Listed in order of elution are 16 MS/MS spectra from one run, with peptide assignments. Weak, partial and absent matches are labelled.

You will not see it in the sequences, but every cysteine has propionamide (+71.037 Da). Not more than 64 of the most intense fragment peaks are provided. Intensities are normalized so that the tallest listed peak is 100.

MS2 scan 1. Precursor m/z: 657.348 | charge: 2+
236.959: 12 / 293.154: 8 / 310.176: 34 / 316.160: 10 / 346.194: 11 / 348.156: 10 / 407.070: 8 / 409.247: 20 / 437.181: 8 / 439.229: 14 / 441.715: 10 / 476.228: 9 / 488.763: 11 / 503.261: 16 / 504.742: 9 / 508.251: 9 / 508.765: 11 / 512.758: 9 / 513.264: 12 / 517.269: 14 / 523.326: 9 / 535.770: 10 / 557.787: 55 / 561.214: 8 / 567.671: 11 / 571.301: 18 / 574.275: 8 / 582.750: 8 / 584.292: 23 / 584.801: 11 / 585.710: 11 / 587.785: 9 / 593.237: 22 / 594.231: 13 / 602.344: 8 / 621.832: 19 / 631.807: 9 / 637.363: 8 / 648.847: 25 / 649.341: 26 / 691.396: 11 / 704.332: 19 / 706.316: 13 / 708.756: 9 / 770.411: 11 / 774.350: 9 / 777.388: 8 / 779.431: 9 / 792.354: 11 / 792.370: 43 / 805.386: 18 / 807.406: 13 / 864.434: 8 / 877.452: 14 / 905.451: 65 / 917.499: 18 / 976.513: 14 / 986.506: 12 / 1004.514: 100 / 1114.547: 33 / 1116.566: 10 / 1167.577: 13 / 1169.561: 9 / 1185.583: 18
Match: AKT[Dehydrated]DHGAEIVYK - low, 55%; AKTD[Dehydrated]HGAEIVYK - very low, 30%
Protein: Microtubule-associated protein tau (MAPT, P10636)
Assignments (top candidate):
b10 1004.51
b9 905.45
y10^2+ 557.79
b8 792.37
y2 310.18
y10 1114.55
b11^2+ 584.29
y3 409.25
y11^2+ 621.83
a9 877.45
b11 1167.58
b10-18 986.51
y7 779.43
b8-18 774.35
y2-17 293.15
b6-18 574.28

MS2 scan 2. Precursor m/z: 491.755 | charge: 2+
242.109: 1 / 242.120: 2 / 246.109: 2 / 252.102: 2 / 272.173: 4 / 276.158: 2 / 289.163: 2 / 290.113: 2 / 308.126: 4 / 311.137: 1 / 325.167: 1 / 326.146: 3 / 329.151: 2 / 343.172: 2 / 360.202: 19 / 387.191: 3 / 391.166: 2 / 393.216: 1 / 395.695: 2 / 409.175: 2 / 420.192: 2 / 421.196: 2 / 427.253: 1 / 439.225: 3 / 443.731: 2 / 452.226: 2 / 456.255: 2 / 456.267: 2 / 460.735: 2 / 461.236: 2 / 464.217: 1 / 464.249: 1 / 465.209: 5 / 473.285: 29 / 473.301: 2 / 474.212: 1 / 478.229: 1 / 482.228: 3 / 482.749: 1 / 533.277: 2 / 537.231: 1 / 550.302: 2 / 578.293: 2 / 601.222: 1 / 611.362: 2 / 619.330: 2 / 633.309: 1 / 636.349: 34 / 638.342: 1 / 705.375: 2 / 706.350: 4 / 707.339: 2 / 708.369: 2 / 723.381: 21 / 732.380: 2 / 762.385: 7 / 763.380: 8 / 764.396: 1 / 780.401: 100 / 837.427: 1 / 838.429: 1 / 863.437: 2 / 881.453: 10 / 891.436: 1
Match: TTGSYIANR - very high, 99%
Modified residues: none | Calculated monoisotopic mass: 981.4880 Da | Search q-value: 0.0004 | Protein: Proteasome subunit beta type-6 (PSMB6, P28072)
Assignments:
y7 780.40
y5 636.35
y4 473.29
y6 723.38
y3 360.20
y8 881.45
y7-17 763.38
y7-18 762.39
internal-GSY 308.13
y6-17 706.35
b4-18 329.15
y4-17 456.26
y3-17 343.17
y8-18 863.44
internal-GSY-18 290.11
y6-18 705.38
internal-TGSY 409.18
y2 289.16
internal-TGS 246.11
precursor-18^2+ 482.75

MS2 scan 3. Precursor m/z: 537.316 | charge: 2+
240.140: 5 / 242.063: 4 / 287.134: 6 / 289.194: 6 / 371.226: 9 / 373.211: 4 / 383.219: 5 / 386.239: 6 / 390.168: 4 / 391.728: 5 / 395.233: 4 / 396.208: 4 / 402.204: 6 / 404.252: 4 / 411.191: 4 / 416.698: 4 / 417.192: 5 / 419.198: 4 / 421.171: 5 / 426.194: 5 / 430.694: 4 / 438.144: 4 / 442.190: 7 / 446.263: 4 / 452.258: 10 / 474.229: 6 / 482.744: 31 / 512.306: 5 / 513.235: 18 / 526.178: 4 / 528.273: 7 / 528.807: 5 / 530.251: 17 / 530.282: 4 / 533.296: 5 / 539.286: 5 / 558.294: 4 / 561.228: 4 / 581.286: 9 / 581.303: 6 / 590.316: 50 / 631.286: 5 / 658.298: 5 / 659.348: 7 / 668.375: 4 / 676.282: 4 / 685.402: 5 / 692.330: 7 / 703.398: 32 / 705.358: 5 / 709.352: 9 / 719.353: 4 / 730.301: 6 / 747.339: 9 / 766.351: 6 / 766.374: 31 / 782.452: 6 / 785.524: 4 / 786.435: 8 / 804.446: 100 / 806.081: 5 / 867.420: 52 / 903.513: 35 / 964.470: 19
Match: GIVTIGEEKK - very high, 99%
Modified residues: none | Calculated monoisotopic mass: 1072.6128 Da | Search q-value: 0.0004 | Protein: Neuronal membrane glycoprotein M6-a (GPM6A, P51674)
Assignments:
y7 804.45
y5 590.32
y8 903.51
y6 703.40
y8^2+ 452.26
b4 371.23
y7-18 786.44
y3-18 386.24
y4 533.30
precursor-17^2+ 528.81
y3 404.25

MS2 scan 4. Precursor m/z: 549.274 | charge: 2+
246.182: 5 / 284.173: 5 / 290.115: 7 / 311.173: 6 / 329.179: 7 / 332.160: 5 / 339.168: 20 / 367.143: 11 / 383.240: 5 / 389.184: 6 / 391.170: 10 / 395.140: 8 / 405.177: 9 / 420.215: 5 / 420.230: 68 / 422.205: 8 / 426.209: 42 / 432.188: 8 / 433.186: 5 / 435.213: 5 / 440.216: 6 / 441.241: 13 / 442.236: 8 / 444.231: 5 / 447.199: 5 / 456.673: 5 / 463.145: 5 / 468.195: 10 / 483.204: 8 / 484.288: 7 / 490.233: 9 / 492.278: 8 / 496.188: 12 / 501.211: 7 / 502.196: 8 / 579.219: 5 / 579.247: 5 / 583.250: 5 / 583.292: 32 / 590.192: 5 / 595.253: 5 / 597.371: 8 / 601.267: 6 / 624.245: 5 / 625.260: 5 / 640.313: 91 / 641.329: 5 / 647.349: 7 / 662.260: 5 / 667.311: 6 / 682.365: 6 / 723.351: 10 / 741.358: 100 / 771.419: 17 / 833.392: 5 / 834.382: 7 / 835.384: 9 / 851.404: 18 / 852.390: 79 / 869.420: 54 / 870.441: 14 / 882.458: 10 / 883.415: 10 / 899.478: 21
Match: EVQTGYCVK - very high, 99%
Modified residues: only the fixed ones | Calculated monoisotopic mass: 1096.5223 Da | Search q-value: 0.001 | Protein: Platelet-activating factor acetylhydrolase IB subunit beta (PAFAH1B1, P43034)
Assignments:
y6 741.36
y5 640.31
y7-17 852.39
y3 420.23
y7 869.42
y7-18^2+ 426.21
y4 583.29
b3-18 339.17
y7-18 851.40
internal-TGYC 496.19
y6-18 723.35
internal-GYC 395.14
a3 329.18
b4-18 440.22
y2 246.18
y7^2+ 435.21

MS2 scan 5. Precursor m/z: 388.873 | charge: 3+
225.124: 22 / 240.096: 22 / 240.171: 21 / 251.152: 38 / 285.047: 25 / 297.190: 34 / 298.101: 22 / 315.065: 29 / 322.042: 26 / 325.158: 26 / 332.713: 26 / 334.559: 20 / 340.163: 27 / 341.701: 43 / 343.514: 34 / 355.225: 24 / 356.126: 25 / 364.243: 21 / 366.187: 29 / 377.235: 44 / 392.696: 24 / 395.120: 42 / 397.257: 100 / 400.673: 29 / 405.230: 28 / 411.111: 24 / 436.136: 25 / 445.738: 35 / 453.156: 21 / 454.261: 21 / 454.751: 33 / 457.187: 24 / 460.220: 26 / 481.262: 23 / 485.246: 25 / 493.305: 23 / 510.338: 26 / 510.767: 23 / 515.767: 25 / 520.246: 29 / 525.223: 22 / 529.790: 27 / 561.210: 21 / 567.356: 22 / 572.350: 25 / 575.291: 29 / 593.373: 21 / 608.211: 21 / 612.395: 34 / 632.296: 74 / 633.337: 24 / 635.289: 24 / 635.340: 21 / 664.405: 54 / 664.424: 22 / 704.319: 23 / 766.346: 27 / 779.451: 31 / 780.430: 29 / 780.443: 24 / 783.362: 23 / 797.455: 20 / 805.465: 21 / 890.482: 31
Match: AGEQDAT[Dehydrated]IHLK - high, 90%
Modified residues: dehydration on T7 | Calculated monoisotopic mass: 1163.5935 Da | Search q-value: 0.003 | Protein: Neural cell adhesion molecule 1 (NCAM1, P13591)
Assignments:
y3 397.26
y6 664.41
y8-17^2+ 445.74
y5^2+ 297.19
y7 779.45
y8-17 890.48
y6^2+ 332.71
y4 510.34
y4-17 493.31
b3-18 240.10
y5 593.37
y8^2+ 454.26

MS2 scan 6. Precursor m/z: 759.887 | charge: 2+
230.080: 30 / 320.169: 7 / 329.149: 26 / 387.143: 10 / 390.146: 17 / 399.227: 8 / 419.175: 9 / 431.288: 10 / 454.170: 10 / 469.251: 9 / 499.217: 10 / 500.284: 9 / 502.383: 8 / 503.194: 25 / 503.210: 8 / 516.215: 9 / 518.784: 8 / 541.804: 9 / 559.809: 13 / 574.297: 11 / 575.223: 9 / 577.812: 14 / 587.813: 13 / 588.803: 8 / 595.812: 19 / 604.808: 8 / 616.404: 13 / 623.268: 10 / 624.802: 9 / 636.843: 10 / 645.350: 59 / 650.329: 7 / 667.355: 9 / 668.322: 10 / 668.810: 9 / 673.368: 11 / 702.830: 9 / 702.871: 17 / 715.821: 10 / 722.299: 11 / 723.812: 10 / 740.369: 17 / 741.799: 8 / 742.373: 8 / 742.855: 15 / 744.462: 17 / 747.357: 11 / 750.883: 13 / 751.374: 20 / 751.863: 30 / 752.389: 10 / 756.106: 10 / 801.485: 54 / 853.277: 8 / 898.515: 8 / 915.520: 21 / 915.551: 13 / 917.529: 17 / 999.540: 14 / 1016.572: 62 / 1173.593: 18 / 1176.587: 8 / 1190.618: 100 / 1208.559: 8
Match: NDVCTNGQDLIKK - very high, 99%
Modified residues: only the fixed ones | Calculated monoisotopic mass: 1517.7508 Da | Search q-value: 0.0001 | Protein: Spectrin alpha chain, non-erythrocytic 1 (SPTAN1, Q13813)
Assignments:
y10 1190.62
y9 1016.57
y11^2+ 645.35
y7 801.49
b2 230.08
b3 329.15
b4 503.19
y8 915.52
precursor-17^2+ 751.37
y10^2+ 595.81
y10-17 1173.59
y12^2+ 702.87
internal-CTN 390.15
y6 744.46
y9-17 999.54
precursor-18^2+ 750.88
y5 616.40
y11-17^2+ 636.84
y9-17^2+ 500.28
y8-17 898.52

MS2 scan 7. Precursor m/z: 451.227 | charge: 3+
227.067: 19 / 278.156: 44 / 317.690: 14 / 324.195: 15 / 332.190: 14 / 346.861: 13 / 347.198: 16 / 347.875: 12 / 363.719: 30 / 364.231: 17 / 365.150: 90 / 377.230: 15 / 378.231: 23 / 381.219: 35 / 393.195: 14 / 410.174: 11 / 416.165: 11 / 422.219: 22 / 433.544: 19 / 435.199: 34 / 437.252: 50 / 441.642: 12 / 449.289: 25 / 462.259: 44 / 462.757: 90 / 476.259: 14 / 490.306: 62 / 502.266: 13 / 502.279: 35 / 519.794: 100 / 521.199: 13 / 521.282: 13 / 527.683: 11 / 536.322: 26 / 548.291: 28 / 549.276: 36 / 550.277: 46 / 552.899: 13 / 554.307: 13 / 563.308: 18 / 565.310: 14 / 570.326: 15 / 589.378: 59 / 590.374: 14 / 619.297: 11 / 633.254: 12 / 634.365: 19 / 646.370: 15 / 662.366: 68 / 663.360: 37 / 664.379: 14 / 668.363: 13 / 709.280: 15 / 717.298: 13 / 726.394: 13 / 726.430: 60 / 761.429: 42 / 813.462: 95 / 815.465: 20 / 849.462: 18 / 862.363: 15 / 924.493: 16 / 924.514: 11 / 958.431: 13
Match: ED[Dehydrated]SPQSHVLVMK - low, 45%; E[Dehydrated]DSPQSHVLVMK - very low, 30%; EDS[Dehydrated]PQSHVLVMK - very low, 15%
Protein: Sodium/potassium-transporting ATPase subunit alpha-2 (ATP1A2, P50993)
Assignments (top candidate):
y9^2+ 519.79
y7 813.46
y8-17^2+ 462.76
internal-PQSHVL 662.37
y4 490.31
y6 726.43
y5 589.38
internal-SHVL 437.25
y8-18^2+ 462.26
y2 278.16
internal-PQSHV 549.28
y6^2+ 363.72
internal-HVLV 449.29
b2 227.07
y10^2+ 563.31
y8-17 924.49
b8 862.36
b9-17 958.43
b5-18 521.20
y10-18^2+ 554.31

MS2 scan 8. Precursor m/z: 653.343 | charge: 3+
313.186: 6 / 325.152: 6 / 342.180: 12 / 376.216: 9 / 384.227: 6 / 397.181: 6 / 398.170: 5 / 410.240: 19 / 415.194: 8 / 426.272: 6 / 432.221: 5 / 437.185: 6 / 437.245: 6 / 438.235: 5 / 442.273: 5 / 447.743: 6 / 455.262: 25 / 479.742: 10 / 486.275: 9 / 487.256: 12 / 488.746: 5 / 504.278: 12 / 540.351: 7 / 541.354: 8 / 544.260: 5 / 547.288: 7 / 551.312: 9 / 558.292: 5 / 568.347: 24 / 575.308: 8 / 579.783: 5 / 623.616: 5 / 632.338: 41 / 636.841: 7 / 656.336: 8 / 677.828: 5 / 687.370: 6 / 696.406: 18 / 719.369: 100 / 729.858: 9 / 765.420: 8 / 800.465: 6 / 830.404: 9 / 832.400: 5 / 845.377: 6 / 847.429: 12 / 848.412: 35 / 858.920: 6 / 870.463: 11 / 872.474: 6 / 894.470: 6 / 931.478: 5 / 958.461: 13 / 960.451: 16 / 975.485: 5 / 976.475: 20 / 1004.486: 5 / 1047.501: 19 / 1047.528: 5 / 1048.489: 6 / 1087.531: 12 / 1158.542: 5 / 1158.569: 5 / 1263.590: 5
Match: AAAQLLQSQAQQ[Deamidated]SGAQQTK - moderate, 70%; AAAQLLQSQAQ[Deamidated]QSGAQQTK - very low, 25%
Protein: Septin-11 (SEPTIN11, Q9NVA2)
Assignments (top candidate):
y7 719.37
y6 632.34
y8 848.41
b5 455.26
b6 568.35
y9 976.48
y10 1047.50
b7 696.41
y9-18 958.46
b4 342.18
y4-17 487.26
y4 504.28
y9-18^2+ 479.74
b6-17 551.31
y8-18 830.40
y4-18 486.28
y3 376.22
y5 575.31
b8-18 765.42
internal-QSQA 415.19
a6 540.35
b9-17 894.47
internal-AQL 313.19
internal-AQLL 426.27
b5-18 437.25
internal-AAQL 384.23
b4-17 325.15
b5-17 438.24
y5-17 558.29
y11-17 1158.54
y9^2+ 488.75
y11-17^2+ 579.78

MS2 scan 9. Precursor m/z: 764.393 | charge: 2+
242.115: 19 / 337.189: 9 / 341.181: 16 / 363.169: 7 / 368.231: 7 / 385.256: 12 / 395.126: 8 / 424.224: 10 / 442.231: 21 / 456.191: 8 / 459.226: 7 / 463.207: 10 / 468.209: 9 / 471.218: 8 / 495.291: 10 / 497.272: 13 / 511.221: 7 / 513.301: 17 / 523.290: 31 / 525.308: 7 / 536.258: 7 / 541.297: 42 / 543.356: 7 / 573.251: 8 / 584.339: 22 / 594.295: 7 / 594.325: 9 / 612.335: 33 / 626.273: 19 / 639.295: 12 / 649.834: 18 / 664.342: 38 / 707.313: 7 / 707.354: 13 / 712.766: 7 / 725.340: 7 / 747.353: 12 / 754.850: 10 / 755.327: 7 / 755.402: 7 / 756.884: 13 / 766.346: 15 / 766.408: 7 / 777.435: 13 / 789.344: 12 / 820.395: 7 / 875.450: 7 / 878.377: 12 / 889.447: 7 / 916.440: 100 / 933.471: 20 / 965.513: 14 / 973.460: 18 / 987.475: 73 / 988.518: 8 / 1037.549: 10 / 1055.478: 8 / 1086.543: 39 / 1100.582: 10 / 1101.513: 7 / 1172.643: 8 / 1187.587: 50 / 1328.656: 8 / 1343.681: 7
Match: SPGVTVAPEMCPIR - very high, 99%
Modified residues: only the fixed ones | Calculated monoisotopic mass: 1526.7585 Da | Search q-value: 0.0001 | Protein: Fibrillin-1 (FBN1, P35555)
Assignments:
y7 916.44
y8 987.48
y10 1187.59
b6 541.30
y9 1086.54
b7 612.34
b6-18 523.29
a7 584.34
b5 442.23
b3 242.12
a6 513.30
b4 341.18
y3 385.26
b5-18 424.22
b7-18 594.33
y12 1343.68
y10^2+ 594.30
y3-17 368.23

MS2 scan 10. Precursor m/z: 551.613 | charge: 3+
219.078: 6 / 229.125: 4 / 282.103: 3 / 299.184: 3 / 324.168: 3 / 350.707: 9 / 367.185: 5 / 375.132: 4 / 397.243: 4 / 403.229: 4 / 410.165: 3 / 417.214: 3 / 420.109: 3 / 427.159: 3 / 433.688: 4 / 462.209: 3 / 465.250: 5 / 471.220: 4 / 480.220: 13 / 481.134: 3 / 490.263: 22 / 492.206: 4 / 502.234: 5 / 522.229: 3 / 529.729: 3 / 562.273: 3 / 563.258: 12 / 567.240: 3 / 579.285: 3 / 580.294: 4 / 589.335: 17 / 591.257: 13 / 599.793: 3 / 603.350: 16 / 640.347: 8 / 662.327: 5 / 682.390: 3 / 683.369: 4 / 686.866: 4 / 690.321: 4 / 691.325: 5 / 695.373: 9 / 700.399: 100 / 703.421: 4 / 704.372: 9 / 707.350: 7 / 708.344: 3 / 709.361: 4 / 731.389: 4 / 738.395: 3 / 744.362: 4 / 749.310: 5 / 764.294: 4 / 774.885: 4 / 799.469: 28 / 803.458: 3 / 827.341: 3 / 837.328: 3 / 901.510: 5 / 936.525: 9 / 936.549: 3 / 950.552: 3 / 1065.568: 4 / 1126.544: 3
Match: NMQN[Deamidated]VEHVPLSLDR - low, 60%; NMQ[Deamidated]NVEHVPLSLDR - very low, 25%; N[Deamidated]MQNVEHVPLSLDR - very low, 10%
Protein: Proteasome subunit beta type-1 (PSMB1, P20618)
Assignments (top candidate):
y6 700.40
y7 799.47
y4 490.26
y5 603.35
y6^2+ 350.71
y8 936.53
y12^2+ 704.37
y12-18^2+ 695.37
y11^2+ 640.35
internal-VEHV 465.25
internal-VPLS 397.24
y6-17 683.37
y9 1065.57
y3 403.23
internal-MQN[Deamidated] 375.13
b7-17 837.33
y6-18 682.39

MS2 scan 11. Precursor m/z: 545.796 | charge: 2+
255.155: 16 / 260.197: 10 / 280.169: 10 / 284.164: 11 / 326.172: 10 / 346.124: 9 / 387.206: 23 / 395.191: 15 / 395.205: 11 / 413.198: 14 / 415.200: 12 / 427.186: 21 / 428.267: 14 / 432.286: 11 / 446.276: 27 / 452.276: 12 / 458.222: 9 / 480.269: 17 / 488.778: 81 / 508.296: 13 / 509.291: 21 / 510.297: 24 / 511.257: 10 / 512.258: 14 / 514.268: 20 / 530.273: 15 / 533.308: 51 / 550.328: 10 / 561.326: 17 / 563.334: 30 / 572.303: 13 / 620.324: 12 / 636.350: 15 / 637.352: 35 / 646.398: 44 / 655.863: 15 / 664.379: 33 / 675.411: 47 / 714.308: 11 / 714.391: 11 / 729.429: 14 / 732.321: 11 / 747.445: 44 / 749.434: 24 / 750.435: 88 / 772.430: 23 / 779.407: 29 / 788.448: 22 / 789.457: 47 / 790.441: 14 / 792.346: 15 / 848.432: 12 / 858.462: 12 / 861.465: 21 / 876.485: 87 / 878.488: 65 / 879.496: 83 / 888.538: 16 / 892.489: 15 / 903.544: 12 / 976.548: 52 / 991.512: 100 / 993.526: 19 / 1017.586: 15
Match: VDETISWIK - very high, 99%
Modified residues: none | Calculated monoisotopic mass: 1089.5706 Da | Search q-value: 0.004 | Protein: Spectrin alpha chain, non-erythrocytic 1 (SPTAN1, Q13813)
Assignments:
y8 991.51
y7 876.49
y4 533.31
y6 747.45
y5 646.40
y3 446.28
internal-ISW 387.21
b4-18 427.19
y3-18 428.27
y6-18 729.43
y7-18 858.46
y2 260.20
internal-DET 346.12

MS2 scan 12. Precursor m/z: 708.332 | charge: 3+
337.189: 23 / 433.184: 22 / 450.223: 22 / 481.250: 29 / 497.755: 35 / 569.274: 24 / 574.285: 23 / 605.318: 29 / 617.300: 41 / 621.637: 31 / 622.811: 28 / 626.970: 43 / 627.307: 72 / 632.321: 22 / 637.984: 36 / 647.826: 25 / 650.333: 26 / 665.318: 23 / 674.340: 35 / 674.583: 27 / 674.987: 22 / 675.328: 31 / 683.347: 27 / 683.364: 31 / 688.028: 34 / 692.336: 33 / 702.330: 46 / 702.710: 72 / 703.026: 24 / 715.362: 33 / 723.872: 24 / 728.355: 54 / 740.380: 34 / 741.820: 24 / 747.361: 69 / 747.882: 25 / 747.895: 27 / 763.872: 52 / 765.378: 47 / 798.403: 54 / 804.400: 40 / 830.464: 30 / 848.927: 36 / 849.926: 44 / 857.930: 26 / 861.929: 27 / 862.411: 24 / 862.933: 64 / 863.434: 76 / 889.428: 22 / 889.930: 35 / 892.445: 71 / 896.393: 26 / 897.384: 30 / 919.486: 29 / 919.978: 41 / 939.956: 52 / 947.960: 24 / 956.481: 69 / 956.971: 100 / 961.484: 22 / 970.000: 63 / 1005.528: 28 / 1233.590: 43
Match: DETGNLM[Oxidation]ISEGHFASETIR - moderate, 70%
Assignments:
y17^3+ M+1 627.31
y13^2+ 747.36
y17^2+ 939.96
precursor-18^3+ 702.33
y11 1233.59
y17^3+ 626.97
y11^2+ 617.30
y16^2+ M+1 889.93
y13-64^2+ 715.36
y5 605.32
y12-17^2+ 665.32
y16^2+ 889.43

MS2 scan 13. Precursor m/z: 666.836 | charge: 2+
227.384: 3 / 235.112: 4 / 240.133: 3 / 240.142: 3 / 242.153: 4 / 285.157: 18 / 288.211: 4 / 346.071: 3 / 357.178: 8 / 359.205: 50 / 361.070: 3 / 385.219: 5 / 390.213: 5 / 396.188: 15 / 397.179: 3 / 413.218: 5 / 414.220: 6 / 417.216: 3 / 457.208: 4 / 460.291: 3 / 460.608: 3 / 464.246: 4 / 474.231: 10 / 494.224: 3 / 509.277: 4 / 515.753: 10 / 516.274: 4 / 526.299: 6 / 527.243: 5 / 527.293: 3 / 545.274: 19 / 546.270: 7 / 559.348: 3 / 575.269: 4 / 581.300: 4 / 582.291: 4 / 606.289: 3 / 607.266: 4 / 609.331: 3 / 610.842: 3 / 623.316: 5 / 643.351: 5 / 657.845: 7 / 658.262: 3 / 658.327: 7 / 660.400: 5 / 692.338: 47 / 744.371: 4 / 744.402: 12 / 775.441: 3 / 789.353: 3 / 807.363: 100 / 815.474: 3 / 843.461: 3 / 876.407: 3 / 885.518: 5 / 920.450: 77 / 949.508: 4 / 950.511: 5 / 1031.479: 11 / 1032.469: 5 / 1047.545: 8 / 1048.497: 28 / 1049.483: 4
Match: GNLQIDFADPSR - very high, 99%
Modified residues: none | Calculated monoisotopic mass: 1331.6470 Da | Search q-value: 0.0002 | Protein: Guanine nucleotide-binding protein G(i) subunit alpha-2 (GNAI2, P04899)
Assignments:
y7 807.36
y8 920.45
y3 359.21
y6 692.34
y5 545.27
b3 285.16
b4-17 396.19
y9-17 1031.48
y9-18^2+ 515.75
y4 474.23
internal-QID 357.18
b5 526.30
b6-18 623.32
b4 413.22
a4 385.22
b5-17 509.28
y4-17 457.21
y10^2+ 581.30
y7-18 789.35

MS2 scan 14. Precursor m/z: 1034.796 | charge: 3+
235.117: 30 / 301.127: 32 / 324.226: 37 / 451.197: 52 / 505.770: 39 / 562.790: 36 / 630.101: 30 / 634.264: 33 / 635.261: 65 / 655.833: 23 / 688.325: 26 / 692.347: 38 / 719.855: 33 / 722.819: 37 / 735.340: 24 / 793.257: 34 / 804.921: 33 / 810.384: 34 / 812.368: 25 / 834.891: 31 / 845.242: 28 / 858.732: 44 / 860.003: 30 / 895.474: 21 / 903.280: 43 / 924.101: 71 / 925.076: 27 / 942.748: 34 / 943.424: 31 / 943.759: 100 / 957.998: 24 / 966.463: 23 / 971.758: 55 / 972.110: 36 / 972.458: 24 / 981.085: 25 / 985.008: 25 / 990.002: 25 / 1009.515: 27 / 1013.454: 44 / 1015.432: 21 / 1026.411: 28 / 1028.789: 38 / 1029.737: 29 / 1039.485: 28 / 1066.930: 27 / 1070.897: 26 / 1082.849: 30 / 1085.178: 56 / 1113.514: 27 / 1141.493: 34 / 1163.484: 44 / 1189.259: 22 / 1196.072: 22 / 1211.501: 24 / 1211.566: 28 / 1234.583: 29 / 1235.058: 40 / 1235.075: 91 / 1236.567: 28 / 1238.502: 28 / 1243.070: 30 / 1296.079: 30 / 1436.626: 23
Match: STSGP[Oxidation]GMPMNWPQFEEWN[Deamidated]PDLPHTTTK - very low, 20%; STSGPGM[Oxidation]PMN[Deamidated]WPQFEEWNPDLPHTTTK - very low, 15%; STSGPGM[Oxidation]PMNWPQFEEWN[Deamidated]PDLPHTTTK - very low, 5%
Assignments (top candidate):
y20^2+ 1235.06
precursor-18^3+ 1028.79
y10^2+ 562.79
y9 1009.52
y11^2+ 655.83

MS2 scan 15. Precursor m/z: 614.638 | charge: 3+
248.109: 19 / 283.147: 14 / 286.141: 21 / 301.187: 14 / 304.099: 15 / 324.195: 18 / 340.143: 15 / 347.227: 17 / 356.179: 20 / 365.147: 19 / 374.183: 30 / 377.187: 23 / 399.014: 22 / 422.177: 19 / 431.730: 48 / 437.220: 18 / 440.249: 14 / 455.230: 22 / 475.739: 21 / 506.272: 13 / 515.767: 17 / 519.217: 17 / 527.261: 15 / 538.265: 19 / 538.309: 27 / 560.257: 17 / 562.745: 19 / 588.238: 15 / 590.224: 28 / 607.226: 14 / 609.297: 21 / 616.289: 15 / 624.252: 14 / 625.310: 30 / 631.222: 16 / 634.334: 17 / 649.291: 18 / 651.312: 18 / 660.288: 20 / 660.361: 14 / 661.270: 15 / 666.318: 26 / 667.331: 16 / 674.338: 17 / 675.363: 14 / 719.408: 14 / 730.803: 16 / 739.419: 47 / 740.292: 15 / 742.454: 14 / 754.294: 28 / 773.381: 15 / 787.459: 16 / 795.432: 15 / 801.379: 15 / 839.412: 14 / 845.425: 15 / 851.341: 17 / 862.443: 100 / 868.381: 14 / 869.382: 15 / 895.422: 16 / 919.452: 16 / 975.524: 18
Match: AMQEFM[Oxidation]ILPVGAESFR - low, 55%; AM[Oxidation]QEFMILPVGAESFR - very low, 35%
Protein: Gamma-enolase (ENO2, P09104)
Assignments (top candidate):
y8 862.44
y8^2+ 431.73
b6 754.29
b5-17 590.22
y6 666.32
y5 609.30
y4 538.27
y6-17 649.29
y9 975.52
y8-17 845.43

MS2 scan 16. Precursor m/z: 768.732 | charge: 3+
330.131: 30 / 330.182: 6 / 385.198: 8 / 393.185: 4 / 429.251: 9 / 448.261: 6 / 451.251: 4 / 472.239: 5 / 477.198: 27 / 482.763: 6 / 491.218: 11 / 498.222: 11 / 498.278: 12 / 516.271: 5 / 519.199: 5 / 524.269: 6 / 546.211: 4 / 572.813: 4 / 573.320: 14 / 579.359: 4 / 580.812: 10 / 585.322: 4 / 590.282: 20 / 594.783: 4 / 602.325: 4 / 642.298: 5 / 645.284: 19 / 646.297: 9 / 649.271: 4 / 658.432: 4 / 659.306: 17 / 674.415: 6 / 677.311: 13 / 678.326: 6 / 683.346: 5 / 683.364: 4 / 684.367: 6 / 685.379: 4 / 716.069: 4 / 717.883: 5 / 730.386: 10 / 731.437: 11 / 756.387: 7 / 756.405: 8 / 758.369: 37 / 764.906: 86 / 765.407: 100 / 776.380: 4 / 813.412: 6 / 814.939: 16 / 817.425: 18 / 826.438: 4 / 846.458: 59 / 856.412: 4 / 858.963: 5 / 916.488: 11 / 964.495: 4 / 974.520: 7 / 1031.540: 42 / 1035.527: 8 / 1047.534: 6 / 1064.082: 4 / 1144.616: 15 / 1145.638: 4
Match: DDVFLSVPCILGQN[Deamidated]GISDLVK - very high, 99%
Modified residues: deamidation on N14 | Calculated monoisotopic mass: 2303.1719 Da | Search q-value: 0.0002 | Protein: L-lactate dehydrogenase A chain (LDHA, P00338)
Assignments:
y14^2+ M+1 765.41
y14^2+ 764.91
y8 846.46
y10 1031.54
b7-18 758.37
b3 330.13
b4 477.20
b5 590.28
b6-18 659.31
y11 1144.62
b6 677.31
internal-PCIL 498.28
y7 731.44
y20^3+ 730.39
y9 974.52
y14-17^2+ 756.39
y6 674.42
y10^2+ 516.27
y11^2+ 572.81
b7 776.38

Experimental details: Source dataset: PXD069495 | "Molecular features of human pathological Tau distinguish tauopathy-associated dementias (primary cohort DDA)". The analysed material came from Homo sapiens. Sample details: material: cerebral cortex; clinical group: Alzheimer disease; extract: sarkosyl-insoluble fraction. The peptides come from proteins digested with trypsin. The instrument used was timsTOF Pro.